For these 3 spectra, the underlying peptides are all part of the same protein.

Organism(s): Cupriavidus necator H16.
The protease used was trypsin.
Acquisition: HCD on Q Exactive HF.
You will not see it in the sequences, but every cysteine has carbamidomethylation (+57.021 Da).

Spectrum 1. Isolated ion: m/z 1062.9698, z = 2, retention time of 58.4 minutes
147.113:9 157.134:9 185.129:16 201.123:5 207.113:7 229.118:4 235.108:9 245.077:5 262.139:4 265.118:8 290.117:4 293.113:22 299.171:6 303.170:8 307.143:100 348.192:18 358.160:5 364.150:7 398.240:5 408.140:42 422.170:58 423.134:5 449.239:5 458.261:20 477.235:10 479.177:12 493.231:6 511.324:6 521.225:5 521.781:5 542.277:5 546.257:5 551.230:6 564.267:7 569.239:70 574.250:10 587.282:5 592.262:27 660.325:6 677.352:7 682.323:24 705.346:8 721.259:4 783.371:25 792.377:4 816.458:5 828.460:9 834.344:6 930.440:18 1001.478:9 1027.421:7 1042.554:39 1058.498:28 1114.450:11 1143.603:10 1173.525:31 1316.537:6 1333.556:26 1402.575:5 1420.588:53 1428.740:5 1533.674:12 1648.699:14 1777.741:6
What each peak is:
147.11  y1+
307.14  y2+
422.17  y3+
569.24  y4+
682.32  y5+
783.37  y6+
930.44  y7+
1001.48  y8+
1058.50  y9+
1173.53  y10+
1333.56  y11+
1420.59  y12+
1533.67  y13+
1648.70  y14+
1777.74  y15+
185.13  b2+
348.19  b3+
477.24  b4+
592.26  b5+
705.35  b6+
792.38  b7+
290.12  y2-NH3+
551.23  y4-H2O+
1316.54  y11-NH3+
1402.58  y12-H2O+
574.25  b5-H2O+
157.13  a2+
449.24  a4+
564.27  a5+
677.35  a6+
201.12  int. LS
207.11  int. AY-CO
229.12  int. DL
235.11  int. AY
245.08  int. ED
265.12  int. YE-CO
293.11  int. YE
358.16  int. EDL
364.15  int. AYE
408.14  int. YED
423.13  int. FN(+0.98)C
479.18  int. AYED
521.23  int. YEDL
ID: LAYEDLSCN(+0.98)GAFTIFN(+0.98)CK
Probability correct: 99%

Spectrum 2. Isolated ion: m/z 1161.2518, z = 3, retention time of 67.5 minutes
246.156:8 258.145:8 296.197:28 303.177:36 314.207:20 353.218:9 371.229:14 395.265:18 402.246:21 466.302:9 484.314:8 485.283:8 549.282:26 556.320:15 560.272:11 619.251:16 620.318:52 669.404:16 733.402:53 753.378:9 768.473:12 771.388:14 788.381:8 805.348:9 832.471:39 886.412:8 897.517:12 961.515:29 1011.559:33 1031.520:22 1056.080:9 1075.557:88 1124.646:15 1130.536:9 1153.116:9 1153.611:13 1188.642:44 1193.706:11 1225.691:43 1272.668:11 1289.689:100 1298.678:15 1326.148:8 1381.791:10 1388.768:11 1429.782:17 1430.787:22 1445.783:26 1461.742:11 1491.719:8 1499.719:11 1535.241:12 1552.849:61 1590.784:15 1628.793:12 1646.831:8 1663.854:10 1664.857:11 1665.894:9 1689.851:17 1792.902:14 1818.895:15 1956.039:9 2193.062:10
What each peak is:
246.16  y2+
303.18  y3+
402.25  y4+
549.28  y5+
620.32  y6+
733.40  y7+
832.47  y8+
961.52  y9+
1075.56  y10+
1188.64  y11+
1289.69  y12+
1388.77  y13+
1445.78  y14+
1663.85  y15+
1792.90  y16+
1499.72  y27++
1535.24  y28++
314.21  b3+
484.31  b5+
1031.52  b10+
1298.68  b13+
1461.74  b14+
1590.78  b15+
1689.85  b16+
1818.90  b17+
2193.06  b20+
485.28  y5-CH4SO+
556.32  y6-CH4SO+
669.40  y7-CH4SO+
768.47  y8-CH4SO+
897.52  y9-CH4SO+
1011.56  y10-CH4SO+
1124.65  y11-CH4SO+
1225.69  y12-CH4SO+
1272.67  y12-NH3+
1646.83  y15-NH3+
296.20  b3-H2O+
395.27  b4-H2O+
466.30  b5-H2O+
258.15  int. SVA
371.23  int. LSVA
560.27  int. PGIYE
1664.86  y15+ iso1
ID: LLSVAGDCSKPGIYEVEW(+31.99)GVTLNEVLAM(+15.99)VGAR
Probability correct: 90%

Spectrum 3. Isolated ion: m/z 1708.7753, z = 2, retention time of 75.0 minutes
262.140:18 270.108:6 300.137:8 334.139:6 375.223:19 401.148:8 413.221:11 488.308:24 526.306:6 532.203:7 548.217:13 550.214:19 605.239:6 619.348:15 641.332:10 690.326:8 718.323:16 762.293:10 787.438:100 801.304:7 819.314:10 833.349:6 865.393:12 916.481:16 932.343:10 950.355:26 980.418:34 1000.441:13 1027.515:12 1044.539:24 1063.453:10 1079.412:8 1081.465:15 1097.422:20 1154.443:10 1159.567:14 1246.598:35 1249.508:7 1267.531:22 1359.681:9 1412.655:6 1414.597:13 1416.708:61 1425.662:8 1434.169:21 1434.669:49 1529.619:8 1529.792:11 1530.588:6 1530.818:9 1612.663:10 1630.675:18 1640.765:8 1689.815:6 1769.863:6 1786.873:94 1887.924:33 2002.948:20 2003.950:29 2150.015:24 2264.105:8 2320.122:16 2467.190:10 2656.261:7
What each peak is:
262.14  y2+
375.22  y3+
488.31  y4+
619.35  y5+
787.44  y7+
916.48  y8+
1044.54  y9+
1159.57  y10+
1246.60  y11+
1359.68  y12+
1416.71  y13+
1529.79  y14+
1689.82  y15+
1786.87  y16+
1887.92  y17+
2002.95  y18+
2150.02  y19+
2320.12  y21+
2467.19  y22+
1434.17  y26++
334.14  b3+
550.21  b5+
762.29  b7+
819.31  b8+
950.36  b9+
1097.42  b10+
1154.44  b11+
1267.53  b12+
1414.60  b13+
1529.62  b14+
1630.68  b15+
1027.52  y9-NH3+
1425.66  y26-NH3++
532.20  b5-H2O+
801.30  b8-H2O+
932.34  b9-H2O+
1079.41  b10-H2O+
1249.51  b12-H2O+
1612.66  b15-H2O+
270.11  int. PN(+0.98)G
300.14  int. PAM
401.15  int. PN(+0.98)GM
413.22  int. PAML
526.31  int. PAMLI
548.22  int. PN(+0.98)GMF
605.24  int. PN(+0.98)GMFG
641.33  int. PAMLID
1434.67  y26++ iso1
2003.95  y18+ iso1
ID: FGETDPN(+0.98)GMFGLFDTPCIGLSDQEPAMLIDK
Probability correct: 95%

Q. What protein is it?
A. NAD-reducing hydrogenase HoxS subunit alpha (hoxF, P22317).

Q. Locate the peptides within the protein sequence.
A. FGETDPNGMFGLFDTPCIGLSDQEPAMLIDK (100-130), LLSVAGDCSKPGIYEVEWGVTLNEVLAMVGAR (407-438), LAYEDLSCNGAFTIFNCK (463-480).

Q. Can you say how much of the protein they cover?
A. 81 of 602 amino acid residues (13%).